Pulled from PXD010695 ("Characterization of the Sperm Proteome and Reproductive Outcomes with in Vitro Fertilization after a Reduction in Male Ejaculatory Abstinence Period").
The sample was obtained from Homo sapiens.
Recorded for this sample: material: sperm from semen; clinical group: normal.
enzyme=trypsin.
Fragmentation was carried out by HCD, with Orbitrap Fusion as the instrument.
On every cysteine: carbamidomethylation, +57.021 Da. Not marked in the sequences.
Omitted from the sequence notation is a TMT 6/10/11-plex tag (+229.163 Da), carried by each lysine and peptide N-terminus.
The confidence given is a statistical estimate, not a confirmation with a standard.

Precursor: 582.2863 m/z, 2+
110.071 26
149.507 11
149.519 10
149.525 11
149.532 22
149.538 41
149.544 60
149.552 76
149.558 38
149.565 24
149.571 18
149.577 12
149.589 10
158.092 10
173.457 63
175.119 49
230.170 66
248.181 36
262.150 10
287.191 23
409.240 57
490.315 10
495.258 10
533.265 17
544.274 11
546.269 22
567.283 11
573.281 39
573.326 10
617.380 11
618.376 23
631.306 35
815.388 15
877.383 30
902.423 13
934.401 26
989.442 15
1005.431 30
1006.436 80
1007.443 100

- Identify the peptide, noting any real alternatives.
  GPCSPSSSR, confident, 99%

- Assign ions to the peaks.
  175.119 (y1); 262.150 (y2); 533.265 (y5); 877.383 (y8); 287.191 (b1); 544.274 (b3); 631.306 (b4); 815.388 (b6); 902.423 (b7); 158.092 (y1-NH3); 573.281 (parent-H2O^2); 230.170 (tag ion)